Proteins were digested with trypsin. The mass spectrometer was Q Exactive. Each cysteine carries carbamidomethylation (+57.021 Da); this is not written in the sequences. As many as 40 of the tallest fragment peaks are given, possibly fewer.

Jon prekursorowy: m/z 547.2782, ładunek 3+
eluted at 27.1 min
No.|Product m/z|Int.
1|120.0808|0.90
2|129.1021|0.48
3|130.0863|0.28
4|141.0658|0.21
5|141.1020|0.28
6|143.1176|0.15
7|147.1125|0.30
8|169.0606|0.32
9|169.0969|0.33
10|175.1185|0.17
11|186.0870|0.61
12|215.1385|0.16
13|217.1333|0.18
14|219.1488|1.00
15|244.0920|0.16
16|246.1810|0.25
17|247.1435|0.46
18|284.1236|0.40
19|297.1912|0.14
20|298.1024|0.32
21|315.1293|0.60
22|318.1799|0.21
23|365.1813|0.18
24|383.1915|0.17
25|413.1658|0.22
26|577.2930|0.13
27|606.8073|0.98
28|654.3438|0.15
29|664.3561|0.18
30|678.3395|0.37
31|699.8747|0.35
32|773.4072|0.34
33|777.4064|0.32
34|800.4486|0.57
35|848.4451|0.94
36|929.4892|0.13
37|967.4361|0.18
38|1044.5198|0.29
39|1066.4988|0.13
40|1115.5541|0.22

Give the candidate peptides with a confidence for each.
ANEIPADEPAKEEVK (99%)

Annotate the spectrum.
y1 at 147.1125, y2 at 246.1810, y7 at 800.4486, y8 at 929.4892, y9 at 1044.5198, y10 at 1115.5541, y11 2+ at 606.8073, b2 at 186.0870, b3 at 315.1293, y1-H2O at 129.1021, y1-NH3 at 130.0863, y12-H2O 2+ at 654.3438, b2-NH3 at 169.0606, b3-NH3 at 298.1024, internal PAD at 284.1236, internal PAK at 297.1912, internal PADE at 413.1658
Another precursor seems to contribute: FVAVTSSNAAK, charge 2, m/z 547.80; its peaks: b2 at 247.1435, b3 at 318.1799, y6 at 577.2930, y7 at 678.3395, y8 at 777.4064, y9 at 848.4451